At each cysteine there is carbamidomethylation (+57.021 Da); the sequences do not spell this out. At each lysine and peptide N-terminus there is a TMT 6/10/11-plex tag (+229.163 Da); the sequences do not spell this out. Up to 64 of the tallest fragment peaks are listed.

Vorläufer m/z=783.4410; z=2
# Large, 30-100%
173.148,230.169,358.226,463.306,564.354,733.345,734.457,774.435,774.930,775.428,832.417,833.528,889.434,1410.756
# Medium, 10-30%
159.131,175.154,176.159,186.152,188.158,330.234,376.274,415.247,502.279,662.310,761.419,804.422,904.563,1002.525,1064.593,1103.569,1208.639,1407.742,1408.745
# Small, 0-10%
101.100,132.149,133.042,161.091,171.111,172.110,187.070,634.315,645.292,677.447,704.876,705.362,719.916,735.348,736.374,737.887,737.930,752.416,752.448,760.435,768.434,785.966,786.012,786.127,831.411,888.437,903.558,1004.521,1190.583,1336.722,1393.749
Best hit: QGSCAVGLTSK 0.99
Modified residues: only the fixed ones; Elemental formula: C60[13C]8H118N16[15N]2O21S; Monoisotopic mass: 1564.8649 Da; Intensity explained: 68%; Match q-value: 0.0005; Neutral mass: 1564.867 Da; Order taken from the database: none
Assigned peaks: imm(C(cam)) 133.042, int AV 171.111, cleaved tag 230.169, a1 330.234, b1 358.226, y1 376.274, b2 415.247, y2 463.306, b3 502.279, y3 564.354, a4 634.315, b4-NH3 645.292, b4 662.310, y4 677.447, b5 733.345, y5 734.457, precursor-H2O^2 774.435, precursor-NH3^2 774.930, precursor-NH3^2 M+1 775.428, a6 804.422, b6 832.417, y6 833.528, b7 889.434, y7 904.563, b8 1002.525, y8 1064.593, b9 1103.569, b10 1190.583, y10 1208.639

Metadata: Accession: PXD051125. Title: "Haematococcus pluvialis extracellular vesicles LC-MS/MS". The peptides come from proteins digested with trypsin.